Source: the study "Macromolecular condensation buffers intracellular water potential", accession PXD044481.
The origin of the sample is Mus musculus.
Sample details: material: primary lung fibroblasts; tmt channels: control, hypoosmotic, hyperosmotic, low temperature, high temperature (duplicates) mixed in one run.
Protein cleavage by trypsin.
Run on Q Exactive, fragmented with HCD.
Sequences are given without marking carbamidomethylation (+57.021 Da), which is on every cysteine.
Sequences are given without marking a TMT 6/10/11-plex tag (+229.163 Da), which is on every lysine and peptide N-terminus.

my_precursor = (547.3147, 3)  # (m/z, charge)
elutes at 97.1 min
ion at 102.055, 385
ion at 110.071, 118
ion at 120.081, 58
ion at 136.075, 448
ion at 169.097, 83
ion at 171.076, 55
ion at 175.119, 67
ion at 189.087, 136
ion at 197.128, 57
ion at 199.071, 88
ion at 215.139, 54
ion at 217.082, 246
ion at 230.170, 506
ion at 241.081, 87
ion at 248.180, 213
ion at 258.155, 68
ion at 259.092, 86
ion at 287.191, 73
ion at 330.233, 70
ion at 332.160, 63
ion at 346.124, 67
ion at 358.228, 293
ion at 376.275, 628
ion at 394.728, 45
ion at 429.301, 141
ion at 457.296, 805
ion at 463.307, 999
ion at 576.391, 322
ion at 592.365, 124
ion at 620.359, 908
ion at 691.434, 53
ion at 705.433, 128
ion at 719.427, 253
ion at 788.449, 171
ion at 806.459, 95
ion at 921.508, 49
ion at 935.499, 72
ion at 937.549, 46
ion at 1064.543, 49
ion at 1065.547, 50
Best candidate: GAVYVSEELSK
Estimated confidence: confident
Not ruled out: none
PTMs: only the fixed ones
Theoretical neutral mass: 1638.9234 Da
Cleavages seen: 10 of 10
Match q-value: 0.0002
From protein: A-kinase anchor protein 12 (Akap12, Q9WTQ5)
Precursor neutral mass: 1638.922 Da
Assigned peaks: immonium E = 102.055 | immonium Y = 136.075 | internal SE-CO = 189.087 | internal SE-H2O = 199.071 | internal SE = 217.082 | whole tag = 230.170 | internal EE-H2O = 241.081 | internal EE = 259.092 | b1 = 287.191 | a2 = 330.233 | internal SEE = 346.124 | b2 = 358.228 | y1 = 376.275 | a3 = 429.301 | b3 = 457.296 | y2 = 463.307 | y3 = 576.391 | a4 = 592.365 | b4 = 620.359 | a5 = 691.434 | y4 = 705.433 | b5 = 719.427 | b6-H2O = 788.449 | b6 = 806.459 | y6 = 921.508 | b7 = 935.499 | b8 = 1064.543 | b8 13C = 1065.547